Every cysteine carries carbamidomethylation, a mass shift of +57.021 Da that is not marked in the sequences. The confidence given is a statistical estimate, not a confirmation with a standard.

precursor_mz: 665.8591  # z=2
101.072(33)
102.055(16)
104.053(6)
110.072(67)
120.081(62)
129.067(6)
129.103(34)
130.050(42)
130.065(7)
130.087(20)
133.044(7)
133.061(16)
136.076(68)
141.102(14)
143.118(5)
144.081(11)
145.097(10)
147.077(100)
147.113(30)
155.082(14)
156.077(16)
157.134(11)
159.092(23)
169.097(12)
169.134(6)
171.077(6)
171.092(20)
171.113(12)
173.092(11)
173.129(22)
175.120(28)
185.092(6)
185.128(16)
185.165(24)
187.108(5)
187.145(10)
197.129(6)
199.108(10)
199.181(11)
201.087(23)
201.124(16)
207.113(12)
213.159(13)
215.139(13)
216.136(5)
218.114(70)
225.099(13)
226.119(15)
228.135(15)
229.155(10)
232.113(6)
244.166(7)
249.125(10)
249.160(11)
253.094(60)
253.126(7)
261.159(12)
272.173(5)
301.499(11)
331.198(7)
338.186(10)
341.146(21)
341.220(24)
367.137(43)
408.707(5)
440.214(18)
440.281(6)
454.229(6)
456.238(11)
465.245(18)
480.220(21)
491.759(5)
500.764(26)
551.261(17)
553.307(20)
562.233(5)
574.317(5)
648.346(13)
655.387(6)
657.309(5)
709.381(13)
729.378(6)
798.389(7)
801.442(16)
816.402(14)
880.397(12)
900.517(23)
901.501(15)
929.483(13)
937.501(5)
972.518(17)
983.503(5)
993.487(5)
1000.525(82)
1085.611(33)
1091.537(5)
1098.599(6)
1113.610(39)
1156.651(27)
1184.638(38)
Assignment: EAARPGFSLALAQ
Confidence: likely, 75%
Runners-up: AEARPGFSLALAQ - long shot, 20%
Two adjacent residues could be the other way round.
Ions assigned for the leading candidate:
m/z 101.072: imm(Q)
m/z 102.055: a1
m/z 120.081: imm(F)
m/z 129.067: y1-H2O
m/z 130.050: y1-NH3
m/z 147.077: y1
m/z 173.092: a2
m/z 201.087: b2
m/z 218.114: y2
m/z 331.198: y3
m/z 408.707: b8++
m/z 456.238: b9-H2O++
m/z 465.245: b9++
m/z 491.759: b10-H2O++
m/z 500.764: b10++
m/z 729.378: b7
m/z 798.389: b8-H2O
m/z 816.402: b8
m/z 929.483: b9
m/z 983.503: b10-NH3
m/z 1000.525: b10
m/z 1085.611: a11
m/z 1113.610: b11
m/z 1156.651: a12
m/z 1184.638: b12

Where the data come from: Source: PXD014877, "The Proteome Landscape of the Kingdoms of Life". Conditions of this sample: organism: Gallus gallus; fraction: high-pH fraction 7. Cleavage enzyme: trypsin. Instrument = Q Exactive; fragmentation = HCD.